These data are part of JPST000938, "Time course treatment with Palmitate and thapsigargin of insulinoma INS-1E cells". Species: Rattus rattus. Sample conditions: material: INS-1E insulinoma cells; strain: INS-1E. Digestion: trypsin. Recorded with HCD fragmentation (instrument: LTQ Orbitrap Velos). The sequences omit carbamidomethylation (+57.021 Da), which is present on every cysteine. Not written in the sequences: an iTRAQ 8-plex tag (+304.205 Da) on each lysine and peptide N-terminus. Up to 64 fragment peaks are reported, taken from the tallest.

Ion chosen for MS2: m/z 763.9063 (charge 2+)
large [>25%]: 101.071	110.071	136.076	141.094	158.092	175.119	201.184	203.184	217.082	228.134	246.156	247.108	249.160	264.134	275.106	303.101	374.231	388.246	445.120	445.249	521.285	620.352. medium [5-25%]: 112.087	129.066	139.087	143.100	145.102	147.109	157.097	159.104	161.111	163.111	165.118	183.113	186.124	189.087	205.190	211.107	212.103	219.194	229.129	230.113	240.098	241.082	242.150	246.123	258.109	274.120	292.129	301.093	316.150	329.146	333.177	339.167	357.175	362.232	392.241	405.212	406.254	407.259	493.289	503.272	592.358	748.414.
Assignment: SEVQYIQEAR, 0.99
Elemental formula: C59[13C]7H107N18[15N]O22
Theoretical neutral mass: 1525.8043 Da
Cleavages seen: 6 of 9
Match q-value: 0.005
Order not shown by the fragments: Y5-E8
Annotated peaks: 101.07 is imm Q, 112.09 is imm R-17, 136.08 is imm Y, 158.09 is y1-17, 175.12 is y1, 229.13 is y2-17, 246.16 is y2, 329.15 is int(QEA), 339.17 is int(EVQ-18), 357.18 is int(EVQ), 392.24 is b1, 405.21 is int(QYI), 493.29 is a2, 521.29 is b2, 592.36 is a3, 620.35 is b3, 748.41 is b4